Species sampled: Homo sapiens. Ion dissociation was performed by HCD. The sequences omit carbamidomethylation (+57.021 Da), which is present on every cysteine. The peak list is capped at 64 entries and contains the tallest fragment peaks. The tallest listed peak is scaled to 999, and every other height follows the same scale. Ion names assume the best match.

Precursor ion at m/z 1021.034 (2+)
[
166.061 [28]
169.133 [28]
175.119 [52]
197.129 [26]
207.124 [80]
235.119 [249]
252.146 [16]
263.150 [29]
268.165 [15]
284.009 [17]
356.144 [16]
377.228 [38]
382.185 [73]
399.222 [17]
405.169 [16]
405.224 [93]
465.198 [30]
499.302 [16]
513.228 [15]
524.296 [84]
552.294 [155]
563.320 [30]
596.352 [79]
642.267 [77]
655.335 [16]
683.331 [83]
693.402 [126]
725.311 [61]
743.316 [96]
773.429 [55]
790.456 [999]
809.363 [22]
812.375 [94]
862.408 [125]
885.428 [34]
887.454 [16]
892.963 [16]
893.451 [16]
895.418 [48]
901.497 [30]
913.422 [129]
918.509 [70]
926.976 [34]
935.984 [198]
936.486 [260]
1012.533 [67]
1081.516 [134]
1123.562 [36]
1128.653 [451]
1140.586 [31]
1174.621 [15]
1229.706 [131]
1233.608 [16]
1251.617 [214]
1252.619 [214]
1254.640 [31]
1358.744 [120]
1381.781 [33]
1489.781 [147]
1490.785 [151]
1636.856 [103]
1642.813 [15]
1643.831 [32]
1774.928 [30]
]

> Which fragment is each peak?
790.46 y7+
1128.65 y10+
936.49 y16++ iso1
235.12 internal PH
1252.62 b11+ iso1
1251.62 b11+
935.98 y16++
552.29 b5+
1490.79 y13+ iso1
1489.78 y13+
1229.71 y11+
913.42 b8+
693.40 y6+
1358.74 y12+
1636.86 y14+
743.32 internal PHFMET
812.38 b7+
405.22 b4+
524.30 a5+
683.33 b6+
207.12 internal PH-CO
596.35 y5+
642.27 internal PHFME
382.19 internal PHF
918.51 y8+
1012.53 parent-NH3++
773.43 y7-NH3+
175.12 y1+
895.42 b8-H2O+
377.23 a4+
1123.56 b10+
885.43 a8+
926.98 y16-H2O++
901.50 y8-NH3+
169.13 internal PV-CO
197.13 internal PV
1233.61 b11-H2O+
499.30 y4+
655.34 a6+
887.45 y15++
513.23 internal PHFM
268.17 b3+

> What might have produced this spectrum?
GLPHFMETPLQPPPPVQR, high

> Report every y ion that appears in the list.
y1, y4, y5, y6, y7, y8, y10, y11, y12, y13, y14, y15 and y16.

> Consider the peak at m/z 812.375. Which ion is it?
That peak, m/z 812.375, is b7+: the first 7 residues (GLPHFME), charge 1+.